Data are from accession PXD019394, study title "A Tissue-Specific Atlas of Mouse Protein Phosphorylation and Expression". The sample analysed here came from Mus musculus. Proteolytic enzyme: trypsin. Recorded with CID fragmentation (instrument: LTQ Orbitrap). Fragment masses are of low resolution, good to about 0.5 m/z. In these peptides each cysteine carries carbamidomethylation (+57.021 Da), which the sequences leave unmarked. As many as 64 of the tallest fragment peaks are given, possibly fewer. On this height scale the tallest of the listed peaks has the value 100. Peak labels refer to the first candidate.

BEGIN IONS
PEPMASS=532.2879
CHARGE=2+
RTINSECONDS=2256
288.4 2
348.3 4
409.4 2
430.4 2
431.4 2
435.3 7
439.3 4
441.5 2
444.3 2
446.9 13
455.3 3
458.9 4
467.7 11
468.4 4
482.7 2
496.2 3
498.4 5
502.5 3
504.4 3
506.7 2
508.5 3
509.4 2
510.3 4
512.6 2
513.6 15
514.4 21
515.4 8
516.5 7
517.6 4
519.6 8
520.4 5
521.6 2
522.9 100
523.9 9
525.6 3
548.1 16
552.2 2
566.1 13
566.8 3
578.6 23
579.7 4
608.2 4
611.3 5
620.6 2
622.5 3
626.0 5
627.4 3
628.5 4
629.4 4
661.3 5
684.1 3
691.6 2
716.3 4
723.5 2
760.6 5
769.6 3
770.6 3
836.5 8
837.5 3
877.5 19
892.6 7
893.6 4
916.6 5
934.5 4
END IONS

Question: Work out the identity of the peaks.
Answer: 348.3 [y3]; 435.3 [y4]; 498.4 [b5-H2O]; 522.9 [parent-H2O(2+)]; 548.1 [y5]; 611.3 [b6-H2O]; 661.3 [y6]; 716.3 [b7]; 877.5 [y8]

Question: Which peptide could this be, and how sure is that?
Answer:
1. SVSELLSNSK (prob. 95%)

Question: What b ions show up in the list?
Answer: b7.

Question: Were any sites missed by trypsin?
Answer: None were missed.

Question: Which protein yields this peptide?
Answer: E3 ubiquitin-protein ligase HACE1 (Hace1, Q3U0D9), residues 45 to 54.

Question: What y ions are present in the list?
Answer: y3, y4, y5, y6 and y8.